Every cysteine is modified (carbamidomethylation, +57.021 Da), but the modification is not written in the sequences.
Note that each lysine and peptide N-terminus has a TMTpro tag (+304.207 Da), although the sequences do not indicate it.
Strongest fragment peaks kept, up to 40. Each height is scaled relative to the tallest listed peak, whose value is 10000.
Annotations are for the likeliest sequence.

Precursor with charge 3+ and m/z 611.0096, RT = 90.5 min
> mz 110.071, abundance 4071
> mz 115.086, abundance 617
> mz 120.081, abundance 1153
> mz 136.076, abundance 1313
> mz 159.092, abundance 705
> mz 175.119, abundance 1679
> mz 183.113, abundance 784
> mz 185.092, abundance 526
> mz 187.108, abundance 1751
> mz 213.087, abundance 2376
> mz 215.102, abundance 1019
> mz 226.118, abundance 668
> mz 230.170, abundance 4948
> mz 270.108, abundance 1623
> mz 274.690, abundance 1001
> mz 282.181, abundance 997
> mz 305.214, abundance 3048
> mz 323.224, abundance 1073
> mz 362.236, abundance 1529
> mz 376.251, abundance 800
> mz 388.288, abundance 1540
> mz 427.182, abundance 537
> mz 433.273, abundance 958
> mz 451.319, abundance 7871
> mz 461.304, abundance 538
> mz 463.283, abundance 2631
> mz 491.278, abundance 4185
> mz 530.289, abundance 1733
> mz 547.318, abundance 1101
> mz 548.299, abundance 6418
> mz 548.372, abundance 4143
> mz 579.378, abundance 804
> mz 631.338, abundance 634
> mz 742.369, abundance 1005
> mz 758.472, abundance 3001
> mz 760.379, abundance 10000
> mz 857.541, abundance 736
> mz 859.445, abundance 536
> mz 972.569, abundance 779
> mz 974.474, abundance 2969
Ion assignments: 451.319 [y1 +K], 548.372 [y2 +P], 274.690 [y2++], 758.472 [y4 +N(-17.03)L], 857.541 [y5 +V], 972.569 [y6 +D], 362.236 [b1 +G], 491.278 [b2 +E], 548.299 [b3 +G], 760.379 [b5 +PD], 859.445 [b6 +V], 974.474 [b7 +D], 530.289 [b3-H2O], 742.369 [b5-H2O], 463.283 [a2], 185.092 [internal PD-CO], 187.108 [internal DV-CO], 213.087 [internal PD], 215.102 [internal DV], 270.108 [internal GPD], 427.182 [internal PDVD], 305.214 [whole tag]
Ranked matches: {"GEGPDVDVN(-17.03)LPK": "75%"}

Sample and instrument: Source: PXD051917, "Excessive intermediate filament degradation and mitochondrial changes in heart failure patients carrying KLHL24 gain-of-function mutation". The sample comes from Homo sapiens. The study asks how a gain-of-function mutation in the ubiquitin ligase adaptor KLHL24 causes heart failure. It compares patient-derived induced pluripotent stem cell cardiomyocytes carrying the mutation with gene-repaired isogenic controls by TMT proteomics, and patient left ventricle tissue with control tissue by label-free proteomics. Peptides were generated by digestion with trypsin. Precursors were fragmented using HCD; instrument: Orbitrap Exploris 480.